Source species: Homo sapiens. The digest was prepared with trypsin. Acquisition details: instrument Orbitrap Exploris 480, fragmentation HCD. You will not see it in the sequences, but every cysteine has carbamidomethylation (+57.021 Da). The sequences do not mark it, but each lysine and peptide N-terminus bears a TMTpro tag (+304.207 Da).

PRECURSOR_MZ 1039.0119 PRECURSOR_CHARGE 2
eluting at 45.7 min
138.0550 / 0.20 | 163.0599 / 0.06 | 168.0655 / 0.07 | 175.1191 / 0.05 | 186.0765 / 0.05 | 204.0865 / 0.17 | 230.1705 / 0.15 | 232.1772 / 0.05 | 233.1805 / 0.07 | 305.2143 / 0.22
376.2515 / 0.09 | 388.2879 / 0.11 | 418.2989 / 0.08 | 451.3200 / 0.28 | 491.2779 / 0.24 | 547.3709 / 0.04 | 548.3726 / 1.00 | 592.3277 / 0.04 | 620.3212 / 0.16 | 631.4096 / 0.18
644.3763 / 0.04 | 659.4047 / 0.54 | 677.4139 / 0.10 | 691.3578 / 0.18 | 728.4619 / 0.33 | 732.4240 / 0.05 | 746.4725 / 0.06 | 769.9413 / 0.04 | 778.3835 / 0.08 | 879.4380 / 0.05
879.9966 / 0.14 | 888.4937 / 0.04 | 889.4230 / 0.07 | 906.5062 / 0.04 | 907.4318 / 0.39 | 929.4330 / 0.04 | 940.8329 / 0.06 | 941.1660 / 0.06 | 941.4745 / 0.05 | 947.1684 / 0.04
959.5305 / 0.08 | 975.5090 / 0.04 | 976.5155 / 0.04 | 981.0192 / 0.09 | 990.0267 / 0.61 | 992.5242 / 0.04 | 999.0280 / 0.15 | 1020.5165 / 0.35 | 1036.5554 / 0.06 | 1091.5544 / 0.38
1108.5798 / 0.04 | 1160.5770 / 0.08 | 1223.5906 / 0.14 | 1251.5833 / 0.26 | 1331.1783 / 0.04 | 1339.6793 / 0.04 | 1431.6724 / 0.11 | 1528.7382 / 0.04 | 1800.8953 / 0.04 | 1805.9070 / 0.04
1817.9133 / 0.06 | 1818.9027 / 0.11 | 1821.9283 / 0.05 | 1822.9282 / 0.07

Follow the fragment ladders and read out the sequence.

At charge 2+, a precursor m/z of 1039.0119 gives a neutral mass of 2076.009 Da.

b series, read from the N-terminus, beginning at a proton (1.007):
b1 376.2515: +375.2442 = A with the terminal +304.21
b2 491.2779: +115.0264 = D
b3 620.3212: +129.0433 = E
b4 691.3578: +71.0366 = A
b5 778.3835: +87.0257 = S
b6 907.4318: +129.0483 = E
b7 1020.5165: +113.0847 = L/I
b8 1091.5544: +71.0379 = A
b9 1251.5833: +160.0289 = C(+57.02)
Interval from the last b ion to the full peptide (MH+ less H2O): 807.42 = a gap, not read here

Together the steps give ADEASELAC<gap 807.42>, with each open stretch written as its mass. Each L may be isoleucine.

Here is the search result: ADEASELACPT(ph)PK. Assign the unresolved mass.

PT(ph)PK(tmtpro) weighs 807.422, for the gap of 807.42.
Whole peptide: calculated 2076.010 Da, measured 2076.009.

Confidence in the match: near certain, 99%
Annotated peaks: 451.3200 = y1 | 548.3726 = y2 | 376.2515 = b1 | 491.2779 = b2 | 620.3212 = b3 | 691.3578 = b4 | 778.3835 = b5 | 907.4318 = b6 | 1020.5165 = b7 | 1091.5544 = b8 | 1251.5833 = b9 | 631.4096 = y3-H3PO4 | 728.4619 = y4-H3PO4 | 888.4937 = y5-H3PO4 | 959.5305 = y6-H3PO4 | 889.4230 = b6-H2O | 1431.6724 = b11-H3PO4 | 1528.7382 = b12-H3PO4 | 592.3277 = a3 | 879.4380 = a6 | 992.5242 = a7 | 1223.5906 = a9 | 990.0267 = parent-H3PO4²⁺ | 305.2143 = intact tag